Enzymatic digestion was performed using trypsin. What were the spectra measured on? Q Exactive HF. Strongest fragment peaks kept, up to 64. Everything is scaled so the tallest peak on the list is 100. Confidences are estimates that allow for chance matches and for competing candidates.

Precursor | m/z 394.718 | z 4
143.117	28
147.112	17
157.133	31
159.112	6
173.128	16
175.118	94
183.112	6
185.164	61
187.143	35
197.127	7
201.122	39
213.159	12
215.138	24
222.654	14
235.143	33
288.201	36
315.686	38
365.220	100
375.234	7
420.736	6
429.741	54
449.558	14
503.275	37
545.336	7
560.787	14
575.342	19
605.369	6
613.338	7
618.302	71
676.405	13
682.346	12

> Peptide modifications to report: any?
The answer is no.

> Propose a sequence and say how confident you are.
LVKDDFEVGELRR
Confidence: 99%

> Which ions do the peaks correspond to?
175.118	y1
185.164	a2
213.159	b2
222.654	y3++
315.686	y5++
365.220	y6++
420.736	y7-H2O++
429.741	y7++
503.275	y8++
560.787	y9++
613.338	y5-NH3
618.302	y10++
682.346	y11++

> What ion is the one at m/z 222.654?
Peak m/z 222.654 -> y3++: the last 3 residues (LRR), charge 2+.

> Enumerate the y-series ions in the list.
y1, y3, y5, y6, y7, y8, y9, y10 and y11.

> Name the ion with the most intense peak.
m/z 365.220 is labelled y6++, which refers to the last 6 residues (VGELRR), charge 2+.